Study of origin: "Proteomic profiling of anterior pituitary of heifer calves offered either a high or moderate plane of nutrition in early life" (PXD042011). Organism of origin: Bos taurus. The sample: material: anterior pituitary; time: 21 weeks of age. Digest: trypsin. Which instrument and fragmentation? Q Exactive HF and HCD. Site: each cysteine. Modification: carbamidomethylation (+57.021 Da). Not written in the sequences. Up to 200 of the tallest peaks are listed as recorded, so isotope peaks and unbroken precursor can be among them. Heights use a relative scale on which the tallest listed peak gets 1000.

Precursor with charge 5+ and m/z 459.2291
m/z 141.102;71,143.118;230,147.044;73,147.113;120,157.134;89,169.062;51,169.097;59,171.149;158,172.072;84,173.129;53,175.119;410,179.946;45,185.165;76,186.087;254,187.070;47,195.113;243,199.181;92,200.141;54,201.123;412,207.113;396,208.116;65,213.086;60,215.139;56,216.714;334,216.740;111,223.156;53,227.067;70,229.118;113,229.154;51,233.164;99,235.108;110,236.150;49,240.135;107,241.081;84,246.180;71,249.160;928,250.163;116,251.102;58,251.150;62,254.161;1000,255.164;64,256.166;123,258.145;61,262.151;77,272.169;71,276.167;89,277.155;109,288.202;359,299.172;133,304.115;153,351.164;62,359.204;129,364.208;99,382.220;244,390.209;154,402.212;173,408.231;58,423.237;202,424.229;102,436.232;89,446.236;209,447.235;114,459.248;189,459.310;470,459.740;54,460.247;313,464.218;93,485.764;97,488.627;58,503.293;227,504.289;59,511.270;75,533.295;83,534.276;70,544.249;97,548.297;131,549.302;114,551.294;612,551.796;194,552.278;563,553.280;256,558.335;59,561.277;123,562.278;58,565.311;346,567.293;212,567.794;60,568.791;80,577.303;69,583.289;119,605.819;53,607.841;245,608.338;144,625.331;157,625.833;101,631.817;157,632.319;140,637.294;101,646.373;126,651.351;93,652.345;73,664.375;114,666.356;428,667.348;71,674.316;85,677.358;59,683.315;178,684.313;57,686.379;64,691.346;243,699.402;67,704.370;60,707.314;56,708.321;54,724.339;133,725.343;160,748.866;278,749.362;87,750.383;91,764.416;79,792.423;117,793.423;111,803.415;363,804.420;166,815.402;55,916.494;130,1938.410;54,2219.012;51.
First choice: RPQEDGISFEYHRYPELR (very strong, 99%)
Modifications: none
Elemental formula: C102H150N30O31
Share of listed intensity explained: 20%
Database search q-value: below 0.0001
Source protein: Carboxypeptidase E (CPE, P04836)
Order taken from the database: R1-P2, E4-G6, S8-F9, H12-R13, Y14-E16
Fragment annotation:
b2 254.161
y1 175.119
y2 288.202
y11(2+) 748.866
b3 382.220
y8(2+) 567.293
b6 683.315
y9(2+) 631.817
y9(2+) iso1 632.319
int. GIS-H2O 240.135
b3-H2O 364.208
y7(2+) 485.764
y11(2+) iso1 749.362
b2 iso1 255.164
int. GIS 258.145
y8(2+) iso1 567.794
y5 677.358
y6-H2O(2+) 408.231
b6 iso1 684.313
b2-H2O 236.150
Apparently also in the isolation window: RPFFPFHSPSR, charge 3, m/z 458.91; its peaks: y2 262.151, y3 359.204, y4 446.236, b4 548.297, b6 792.423